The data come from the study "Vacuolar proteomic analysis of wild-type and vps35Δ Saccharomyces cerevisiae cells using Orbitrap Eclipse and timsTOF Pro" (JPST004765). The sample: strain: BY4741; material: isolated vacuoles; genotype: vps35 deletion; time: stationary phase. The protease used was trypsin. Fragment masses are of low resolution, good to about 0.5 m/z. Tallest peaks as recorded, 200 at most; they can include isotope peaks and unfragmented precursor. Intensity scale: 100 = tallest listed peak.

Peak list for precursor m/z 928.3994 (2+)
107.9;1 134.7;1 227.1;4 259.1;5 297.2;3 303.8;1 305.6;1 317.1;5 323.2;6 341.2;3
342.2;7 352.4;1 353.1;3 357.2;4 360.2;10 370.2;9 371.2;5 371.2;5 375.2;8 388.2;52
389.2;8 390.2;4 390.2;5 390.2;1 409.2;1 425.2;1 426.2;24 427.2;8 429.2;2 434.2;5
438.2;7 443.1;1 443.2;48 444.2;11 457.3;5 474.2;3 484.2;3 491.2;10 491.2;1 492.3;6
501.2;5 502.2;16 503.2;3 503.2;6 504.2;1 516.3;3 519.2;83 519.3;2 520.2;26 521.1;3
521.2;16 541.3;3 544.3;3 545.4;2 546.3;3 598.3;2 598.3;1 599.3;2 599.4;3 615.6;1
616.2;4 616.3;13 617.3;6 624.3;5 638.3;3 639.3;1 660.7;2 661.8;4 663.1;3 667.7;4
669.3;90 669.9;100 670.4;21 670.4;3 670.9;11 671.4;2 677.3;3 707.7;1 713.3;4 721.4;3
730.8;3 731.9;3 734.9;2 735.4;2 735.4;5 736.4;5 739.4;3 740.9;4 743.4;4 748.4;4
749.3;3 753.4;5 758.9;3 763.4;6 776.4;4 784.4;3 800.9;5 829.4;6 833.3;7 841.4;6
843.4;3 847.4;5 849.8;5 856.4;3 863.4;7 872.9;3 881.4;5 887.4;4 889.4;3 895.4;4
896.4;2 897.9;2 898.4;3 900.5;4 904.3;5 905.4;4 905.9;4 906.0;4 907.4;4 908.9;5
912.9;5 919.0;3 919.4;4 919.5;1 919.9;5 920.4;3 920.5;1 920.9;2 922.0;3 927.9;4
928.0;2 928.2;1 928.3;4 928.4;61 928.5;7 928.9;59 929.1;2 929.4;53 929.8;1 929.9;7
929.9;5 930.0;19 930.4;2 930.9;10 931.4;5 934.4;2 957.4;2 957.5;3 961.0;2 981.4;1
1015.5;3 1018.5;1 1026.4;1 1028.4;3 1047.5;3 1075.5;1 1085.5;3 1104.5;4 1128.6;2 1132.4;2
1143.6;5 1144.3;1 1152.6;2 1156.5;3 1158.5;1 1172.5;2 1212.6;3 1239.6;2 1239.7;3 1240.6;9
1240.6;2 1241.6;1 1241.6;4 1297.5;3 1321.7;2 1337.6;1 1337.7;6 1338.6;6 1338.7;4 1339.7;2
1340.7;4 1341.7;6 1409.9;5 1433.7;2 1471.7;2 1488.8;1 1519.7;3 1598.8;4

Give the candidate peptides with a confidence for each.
{"SGNEMPPQDAEGWFYK": "99%"}

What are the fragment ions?
y(3) 457.3; y(6) 829.4; y(7) 900.5; y(8) 1015.5; y(9) 1143.6; y(10) 1240.6; y(11) 1337.7; y(11)(2+) 669.3; b(3) 259.1; b(4) 388.2; b(5) 519.2; b(6) 616.3; b(7) 713.3; b(8) 841.4; b(11) 1156.5; b(4)-H2O 370.2; b(5)-H2O 501.2; b(5)-NH3 502.2; b(6)-NH3 599.4; a(4) 360.2; a(5) 491.2; b(4) iso1 389.2; b(5)-NH3 iso1 503.2; b(6) iso1 617.3; y(11) iso1 1338.6

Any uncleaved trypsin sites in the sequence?
No.